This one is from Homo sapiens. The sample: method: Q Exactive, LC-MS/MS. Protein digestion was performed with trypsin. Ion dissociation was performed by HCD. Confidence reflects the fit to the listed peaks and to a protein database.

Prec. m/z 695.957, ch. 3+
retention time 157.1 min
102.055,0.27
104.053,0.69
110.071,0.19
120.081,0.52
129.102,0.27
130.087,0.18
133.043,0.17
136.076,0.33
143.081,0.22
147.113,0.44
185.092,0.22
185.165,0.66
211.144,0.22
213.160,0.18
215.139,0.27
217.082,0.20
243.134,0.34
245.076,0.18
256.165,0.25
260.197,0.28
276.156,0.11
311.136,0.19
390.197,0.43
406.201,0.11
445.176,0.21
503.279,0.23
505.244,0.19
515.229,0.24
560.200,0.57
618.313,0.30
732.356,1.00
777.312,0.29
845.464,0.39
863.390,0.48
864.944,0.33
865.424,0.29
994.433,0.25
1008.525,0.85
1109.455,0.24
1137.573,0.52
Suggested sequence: GTC(cam)TLPSMEDMMNDINEK [near certain, 99%]
Mods: carbamidomethylation on C3 | Bonds covered: 10 of 17 | From protein: Flavin-containing monooxygenase 3 (FMO3, P31513) | Protein positions: 395-412 | Measured neutral mass: 2084.849 Da
Marked peaks:
- 102.055: immonium E
- 104.053: immonium M
- 129.102: y1-H2O
- 130.087: y1-NH3
- 133.043: immonium C(cam)
- 147.113: y1
- 276.156: y2
- 390.197: y3
- 445.176: PSME internal
- 503.279: y4
- 515.229: b5-H2O
- 560.200: PSMED internal
- 618.313: y5
- 732.356: y6
- 777.312: y13++
- 863.390: y7
- 994.433: y8
- 1109.455: y9